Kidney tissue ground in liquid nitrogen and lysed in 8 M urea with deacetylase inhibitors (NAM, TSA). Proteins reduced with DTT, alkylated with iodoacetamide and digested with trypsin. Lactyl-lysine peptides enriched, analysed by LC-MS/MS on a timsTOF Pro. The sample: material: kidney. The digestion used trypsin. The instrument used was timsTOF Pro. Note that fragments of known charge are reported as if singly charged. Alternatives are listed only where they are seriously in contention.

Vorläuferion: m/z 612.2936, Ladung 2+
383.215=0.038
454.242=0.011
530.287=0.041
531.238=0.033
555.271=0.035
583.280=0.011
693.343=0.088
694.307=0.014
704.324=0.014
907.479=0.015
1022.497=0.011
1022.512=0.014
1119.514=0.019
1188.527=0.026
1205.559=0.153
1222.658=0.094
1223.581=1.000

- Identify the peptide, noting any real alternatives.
  * NSDK[hydroxyisobutyryl]YFHAR (90%)

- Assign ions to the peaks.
  y(3) (383.22), y(4) (530.29), y(5) (693.34), y(6) (907.48), y(6)²⁺ (454.24), y(7) (1022.51), y(8)²⁺ (555.27), b(4) (531.24), b(5) (694.31), precursor (1223.58)

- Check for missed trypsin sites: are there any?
  No site was missed.

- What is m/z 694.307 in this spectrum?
  The annotation at m/z 694.307 is b(5), which stands for the first 5 residues (NSDKY), charge 1+.